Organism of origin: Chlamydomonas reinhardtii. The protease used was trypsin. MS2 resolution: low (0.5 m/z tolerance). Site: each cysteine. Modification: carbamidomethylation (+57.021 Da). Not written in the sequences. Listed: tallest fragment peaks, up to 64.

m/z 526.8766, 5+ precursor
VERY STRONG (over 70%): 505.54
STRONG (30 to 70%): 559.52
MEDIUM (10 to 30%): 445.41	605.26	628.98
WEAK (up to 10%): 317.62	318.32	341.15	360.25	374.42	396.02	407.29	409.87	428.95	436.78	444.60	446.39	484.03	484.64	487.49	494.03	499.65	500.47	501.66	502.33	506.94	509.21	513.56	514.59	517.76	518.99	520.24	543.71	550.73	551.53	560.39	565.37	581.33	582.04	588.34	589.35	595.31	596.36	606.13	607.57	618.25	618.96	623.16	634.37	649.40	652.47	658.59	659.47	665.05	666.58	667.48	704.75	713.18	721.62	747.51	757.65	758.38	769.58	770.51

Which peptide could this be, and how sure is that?
RLHLNLAAIDPNLHCPHVGPSGGGK
P(correct): 0.99

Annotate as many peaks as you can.
| m/z | ion |
|---|---|
| 318.32 | y4 |
| 407.29 | b3 |
| 409.87 | b7²⁺ |
| 445.41 | b8²⁺ |
| 505.54 | y15³⁺ |
| 559.52 | y7 |
| 560.39 | y7 M+1 |
| 605.26 | y18³⁺ |
| 628.98 | y19³⁺ |
| 757.65 | y15²⁺ |

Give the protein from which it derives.
Uncharacterized protein (CHLRE_02g143367v5, A0A2K3E4J9), residues 188 to 212.

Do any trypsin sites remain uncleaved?
After R1; 1 in total.

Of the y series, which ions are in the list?
y4, y7, y15, y18 and y19.